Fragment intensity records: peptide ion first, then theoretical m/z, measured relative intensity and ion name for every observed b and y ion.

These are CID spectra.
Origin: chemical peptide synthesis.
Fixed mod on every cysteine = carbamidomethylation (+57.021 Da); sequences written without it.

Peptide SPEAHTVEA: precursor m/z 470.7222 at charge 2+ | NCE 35
mass=185.09, int=2, ion=b2
mass=219.10, int=5, ion=y2
mass=314.13, int=3, ion=b3
mass=361.68, int=4, ion=b7 2+
mass=378.68, int=1, ion=y7 2+
mass=385.17, int=2, ion=b4
mass=419.21, int=5, ion=y4
mass=426.20, int=100, ion=b8 2+
mass=427.21, int=11, ion=y8 2+
mass=522.23, int=2, ion=b5
mass=556.27, int=1, ion=y5
mass=623.28, int=2, ion=b6
mass=627.31, int=3, ion=y6
mass=722.35, int=25, ion=b7
mass=756.35, int=5, ion=y7
mass=851.39, int=6, ion=b8

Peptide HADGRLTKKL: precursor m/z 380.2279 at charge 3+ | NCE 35
mass=132.10, int=5, ion=y1
mass=209.10, int=12, ion=b2
mass=260.20, int=10, ion=y2
mass=269.13, int=2, ion=b5 2+
mass=301.72, int=21, ion=y5 2+
mass=324.13, int=60, ion=b3
mass=325.67, int=8, ion=b6 2+
mass=408.28, int=100, ion=y7 2+
mass=440.24, int=24, ion=b8 2+
mass=465.79, int=7, ion=y8 2+
mass=489.34, int=2, ion=y4
mass=501.31, int=20, ion=y9 2+
mass=504.29, int=26, ion=b9 2+
mass=602.42, int=1, ion=y5

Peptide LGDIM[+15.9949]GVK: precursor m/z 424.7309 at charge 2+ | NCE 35
mass=147.11, int=8, ion=y1
mass=171.11, int=19, ion=b2
mass=286.14, int=15, ion=b3
mass=303.20, int=14, ion=y3
mass=339.68, int=3, ion=y6 2+
mass=399.22, int=5, ion=b4
mass=450.24, int=19, ion=y4
mass=546.26, int=6, ion=b5
mass=563.32, int=20, ion=y5
mass=678.35, int=83, ion=y6
mass=702.35, int=19, ion=b7
mass=735.37, int=100, ion=y7

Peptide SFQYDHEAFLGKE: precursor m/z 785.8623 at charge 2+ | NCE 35
mass=235.11, int=2, ion=b2
mass=276.16, int=6, ion=y2
mass=333.18, int=24, ion=y3
mass=363.17, int=4, ion=b3
mass=446.26, int=18, ion=y4
mass=523.25, int=2, ion=y9 2+
mass=526.23, int=5, ion=b4
mass=563.24, int=1, ion=b9 2+
mass=593.33, int=19, ion=y5
mass=604.78, int=4, ion=y10 2+
mass=619.78, int=2, ion=b10 2+
mass=641.26, int=6, ion=b5
mass=648.29, int=3, ion=b11 2+
mass=664.37, int=19, ion=y6
mass=668.81, int=22, ion=y11 2+
mass=712.34, int=19, ion=b12 2+
mass=742.35, int=11, ion=y12 2+
mass=778.32, int=6, ion=b6
mass=793.41, int=5, ion=y7
mass=907.36, int=23, ion=b7
mass=930.47, int=32, ion=y8
mass=978.40, int=34, ion=b8
mass=1045.49, int=31, ion=y9
mass=1125.46, int=60, ion=b9
mass=1208.56, int=40, ion=y10
mass=1238.55, int=100, ion=b10
mass=1295.57, int=47, ion=b11
mass=1336.62, int=6, ion=y11
mass=1423.66, int=2, ion=b12

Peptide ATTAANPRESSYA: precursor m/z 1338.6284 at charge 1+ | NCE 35
mass=627.31, int=2, ion=b7
mass=712.33, int=5, ion=y6
mass=783.41, int=16, ion=b8
mass=809.38, int=63, ion=y7
mass=912.45, int=22, ion=b9
mass=923.42, int=6, ion=y8
mass=994.46, int=12, ion=y9
mass=999.49, int=4, ion=b10
mass=1065.50, int=32, ion=y10
mass=1086.52, int=7, ion=b11
mass=1166.54, int=9, ion=y11
mass=1249.58, int=42, ion=b12
mass=1267.59, int=100, ion=y12

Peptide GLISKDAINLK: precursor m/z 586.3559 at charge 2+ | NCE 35
mass=171.11, int=2, ion=b2
mass=260.20, int=8, ion=y2
mass=284.20, int=9, ion=b3
mass=343.20, int=2, ion=b7 2+
mass=371.23, int=12, ion=b4
mass=374.24, int=17, ion=y3
mass=401.25, int=8, ion=y7 2+
mass=444.76, int=40, ion=y8 2+
mass=456.76, int=1, ion=b9 2+
mass=487.32, int=10, ion=y4
mass=499.32, int=5, ion=b5
mass=501.30, int=100, ion=y9 2+
mass=513.30, int=2, ion=b10 2+
mass=558.36, int=41, ion=y5
mass=614.35, int=17, ion=b6
mass=673.39, int=76, ion=y6
mass=685.39, int=7, ion=b7
mass=798.47, int=14, ion=b8
mass=801.48, int=35, ion=y7
mass=888.51, int=93, ion=y8
mass=912.51, int=15, ion=b9
mass=1001.60, int=15, ion=y9
mass=1025.60, int=12, ion=b10

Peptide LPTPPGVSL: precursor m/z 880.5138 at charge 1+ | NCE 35
mass=472.28, int=6, ion=y5
mass=563.32, int=1, ion=b6
mass=569.33, int=100, ion=y6
mass=662.39, int=21, ion=b7
mass=670.38, int=11, ion=y7
mass=749.42, int=6, ion=b8
mass=767.43, int=6, ion=y8

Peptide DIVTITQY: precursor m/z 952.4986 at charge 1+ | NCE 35
mass=310.14, int=1, ion=y2
mass=328.19, int=2, ion=b3
mass=411.19, int=35, ion=y3
mass=429.23, int=7, ion=b4
mass=524.27, int=100, ion=y4
mass=542.32, int=30, ion=b5
mass=625.32, int=46, ion=y5
mass=643.37, int=37, ion=b6
mass=724.39, int=11, ion=y6
mass=771.42, int=44, ion=b7
mass=837.47, int=2, ion=y7

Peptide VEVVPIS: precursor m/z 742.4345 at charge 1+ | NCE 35
mass=229.12, int=6, ion=b2
mass=316.19, int=100, ion=y3
mass=328.19, int=17, ion=b3
mass=415.26, int=7, ion=y4
mass=427.26, int=30, ion=b4
mass=514.32, int=3, ion=y5
mass=524.31, int=3, ion=b5
mass=637.39, int=34, ion=b6

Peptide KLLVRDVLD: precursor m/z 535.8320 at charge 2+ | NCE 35
mass=227.67, int=1, ion=b4 2+
mass=242.19, int=6, ion=b2
mass=247.13, int=8, ion=y2
mass=309.17, int=1, ion=y5 2+
mass=346.20, int=3, ion=y3
mass=355.27, int=13, ion=b3
mass=363.24, int=6, ion=b6 2+
mass=412.77, int=16, ion=b7 2+
mass=415.24, int=1, ion=y7 2+
mass=454.34, int=7, ion=b4
mass=461.22, int=5, ion=y4
mass=469.31, int=100, ion=b8 2+
mass=471.78, int=6, ion=y8 2+
mass=610.44, int=6, ion=b5
mass=617.33, int=19, ion=y5
mass=716.39, int=28, ion=y6
mass=725.47, int=18, ion=b6
mass=824.54, int=15, ion=b7
mass=829.48, int=80, ion=y7
mass=937.62, int=4, ion=b8
mass=942.56, int=65, ion=y8

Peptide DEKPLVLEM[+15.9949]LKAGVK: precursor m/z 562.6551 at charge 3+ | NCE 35
mass=245.08, int=3, ion=b2
mass=303.20, int=2, ion=y3
mass=373.17, int=1, ion=b3
mass=374.24, int=7, ion=y4
mass=381.73, int=7, ion=y7 2+
mass=446.25, int=4, ion=y8 2+
mass=470.22, int=1, ion=b4
mass=502.33, int=15, ion=y5
mass=536.27, int=14, ion=b9 2+
mass=552.33, int=7, ion=y10 2+
mass=583.31, int=2, ion=b5
mass=608.87, int=5, ion=y11 2+
mass=615.42, int=6, ion=y6
mass=657.40, int=100, ion=y12 2+
mass=682.38, int=12, ion=b6
mass=692.38, int=2, ion=b12 2+
mass=720.89, int=3, ion=b13 2+
mass=721.44, int=38, ion=y13 2+
mass=762.45, int=7, ion=y7
mass=770.43, int=6, ion=b14 2+
mass=795.46, int=5, ion=b7
mass=891.50, int=5, ion=y8
mass=924.50, int=3, ion=b8
mass=1004.58, int=3, ion=y9
mass=1103.65, int=1, ion=y10
mass=1184.62, int=2, ion=b10

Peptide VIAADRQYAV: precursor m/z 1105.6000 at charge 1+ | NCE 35
mass=470.26, int=2, ion=b5
mass=480.25, int=1, ion=y4
mass=626.36, int=24, ion=b6
mass=636.35, int=88, ion=y5
mass=751.37, int=3, ion=y6
mass=754.42, int=7, ion=b7
mass=822.41, int=3, ion=y7
mass=893.45, int=5, ion=y8
mass=917.48, int=11, ion=b8
mass=988.52, int=29, ion=b9
mass=1006.53, int=100, ion=y9